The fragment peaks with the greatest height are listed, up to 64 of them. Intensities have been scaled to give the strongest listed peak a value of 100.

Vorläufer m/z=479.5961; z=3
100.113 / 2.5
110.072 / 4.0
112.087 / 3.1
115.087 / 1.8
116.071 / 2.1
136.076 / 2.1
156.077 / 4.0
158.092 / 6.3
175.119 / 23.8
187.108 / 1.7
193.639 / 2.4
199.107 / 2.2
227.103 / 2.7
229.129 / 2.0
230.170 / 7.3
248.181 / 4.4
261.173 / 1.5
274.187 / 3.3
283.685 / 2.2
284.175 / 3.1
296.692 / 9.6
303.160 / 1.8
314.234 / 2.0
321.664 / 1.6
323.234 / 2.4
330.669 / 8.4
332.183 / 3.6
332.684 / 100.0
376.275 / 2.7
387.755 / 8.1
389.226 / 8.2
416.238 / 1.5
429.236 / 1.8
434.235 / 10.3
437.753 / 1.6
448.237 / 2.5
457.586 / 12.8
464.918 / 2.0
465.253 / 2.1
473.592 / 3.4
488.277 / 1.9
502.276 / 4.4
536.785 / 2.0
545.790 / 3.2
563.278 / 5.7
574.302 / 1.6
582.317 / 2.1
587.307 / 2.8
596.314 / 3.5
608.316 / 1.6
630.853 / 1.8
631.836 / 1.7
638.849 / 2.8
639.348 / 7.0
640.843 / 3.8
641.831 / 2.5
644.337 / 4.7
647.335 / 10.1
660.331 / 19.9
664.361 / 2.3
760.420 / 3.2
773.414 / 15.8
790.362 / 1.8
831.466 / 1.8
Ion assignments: 175.119 -> y1, 434.235 -> y4, 563.278 -> y5, 660.331 -> y6, 330.669 -> y6++, 773.414 -> y7, 193.639 -> b1++, 664.361 -> b3, 332.684 -> b3++, 389.226 -> b4++, 437.753 -> b5++, 502.276 -> b6++, 545.790 -> b7++, 596.314 -> b8++, 631.836 -> b9++, 158.092 -> y1-NH3, 229.129 -> y2-NH3, 321.664 -> y6-H2O++, 647.335 -> b3-NH3, 760.420 -> b4-NH3, 429.236 -> b5-NH3++, 536.785 -> b7-H2O++, 587.307 -> b8-H2O++, 473.592 -> prec-H2O+++, 199.107 -> internal-PE-CO, 227.103 -> internal-PE, 112.087 -> Imm-R-NH3, 136.076 -> Imm-Y, 230.170 -> intact tag
Match: [+229.1629]-RYDLPESTAR [confident, 99%]
Modifications: a TMT 6/10/11-plex tag on the N-terminus
Formula: C59[13C]4H102N17[15N]O20
Backbone bonds with an ion: 8 of 9
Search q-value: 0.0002
Observed mass: 1435.766 Da
Order not shown by the fragments: Y2-D3

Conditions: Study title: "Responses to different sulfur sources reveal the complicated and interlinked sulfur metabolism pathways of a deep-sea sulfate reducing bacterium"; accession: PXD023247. The biological material was derived from Oceanidesulfovibrio marinus. Conditions of this sample: run type: fraction series; strain: CS1; material: cells. Proteins were cut into peptides with trypsin. MS2 spectra: HCD, acquired on Q Exactive Plus.